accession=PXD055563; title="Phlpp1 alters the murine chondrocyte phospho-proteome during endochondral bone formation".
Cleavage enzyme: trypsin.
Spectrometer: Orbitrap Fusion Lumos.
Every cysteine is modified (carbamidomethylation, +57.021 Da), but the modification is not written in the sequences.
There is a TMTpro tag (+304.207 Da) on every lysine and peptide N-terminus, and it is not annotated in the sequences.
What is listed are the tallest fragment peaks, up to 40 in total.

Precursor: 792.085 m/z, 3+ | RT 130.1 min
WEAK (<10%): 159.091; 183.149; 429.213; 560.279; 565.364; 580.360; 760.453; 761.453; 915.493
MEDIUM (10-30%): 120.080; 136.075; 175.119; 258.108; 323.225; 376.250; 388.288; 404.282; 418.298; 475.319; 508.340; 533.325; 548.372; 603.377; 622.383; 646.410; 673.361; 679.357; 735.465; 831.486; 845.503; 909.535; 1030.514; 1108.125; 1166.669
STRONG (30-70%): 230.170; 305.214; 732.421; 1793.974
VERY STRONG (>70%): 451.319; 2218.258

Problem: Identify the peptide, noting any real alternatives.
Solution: VAQEIQEEIDELLQEQR
Confidence: 99%
Lower-ranked matches: none

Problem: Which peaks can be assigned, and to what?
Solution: 175.119 [y1 +R], 560.279 [y4 +QEQ], 673.361 [y5 +L], 915.493 [y7 +EL], 1030.514 [y8 +D], 404.282 [b1 +V], 475.319 [b2 +A], 603.377 [b3 +Q], 732.421 [b4 +E], 845.503 [b5 +I], 305.214 [whole tag]

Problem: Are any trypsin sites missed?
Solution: No, none.

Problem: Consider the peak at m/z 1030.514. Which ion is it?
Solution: Peak m/z 1030.514 -> y8: the last 8 residues (DELLQEQR), charge 1+.

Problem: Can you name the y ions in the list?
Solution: y1, y4, y5, y7 and y8.

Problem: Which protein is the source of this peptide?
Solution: Amyloid beta precursor like protein 2 (Aplp2, Q06335), residues 497 to 513 (shared; other genes: 1).